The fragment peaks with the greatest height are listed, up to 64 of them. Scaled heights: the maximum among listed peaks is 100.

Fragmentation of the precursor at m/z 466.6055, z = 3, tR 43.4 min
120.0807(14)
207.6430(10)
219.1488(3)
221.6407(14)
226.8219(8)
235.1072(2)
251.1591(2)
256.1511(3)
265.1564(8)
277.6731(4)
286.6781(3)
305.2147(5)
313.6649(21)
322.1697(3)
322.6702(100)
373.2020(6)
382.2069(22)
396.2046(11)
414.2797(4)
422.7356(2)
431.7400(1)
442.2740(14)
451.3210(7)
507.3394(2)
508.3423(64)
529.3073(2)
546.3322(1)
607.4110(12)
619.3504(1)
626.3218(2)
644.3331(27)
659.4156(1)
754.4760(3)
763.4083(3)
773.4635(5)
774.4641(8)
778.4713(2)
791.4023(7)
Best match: (tmtpro)-HSDFVGK(tmtpro) 0.99
Formula: C51[13C]14H102N12[15N]4O17
Monoisotopic mass: 1396.7960 Da
Error: -0.9 ppm
Explained intensity: 79%
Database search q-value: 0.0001
From protein: Ribosomal protein uS12 methylthiotransferase RimO (rimO, Q6MGT1)
Location: 386-392
Order taken from the database: none
Assigned peaks:
m/z 451.3210: y1
m/z 508.3423: y2
m/z 607.4110: y3
m/z 754.4760: y4
m/z 442.2740: b1
m/z 221.6407: b1++
m/z 529.3073: b2
m/z 265.1564: b2++
m/z 644.3331: b3
m/z 322.6702: b3++
m/z 791.4023: b4
m/z 396.2046: b4++
m/z 256.1511: b2-H2O++
m/z 626.3218: b3-H2O
m/z 313.6649: b3-H2O++
m/z 414.2797: a1
m/z 763.4083: a4
m/z 120.0807: immonium F
m/z 305.2147: intact tag

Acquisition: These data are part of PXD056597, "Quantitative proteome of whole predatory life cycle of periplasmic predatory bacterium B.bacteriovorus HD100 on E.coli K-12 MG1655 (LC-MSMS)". Sample origin: Bdellovibrio bacteriovorus HD100. Protease: trypsin. Run on Orbitrap Fusion Lumos.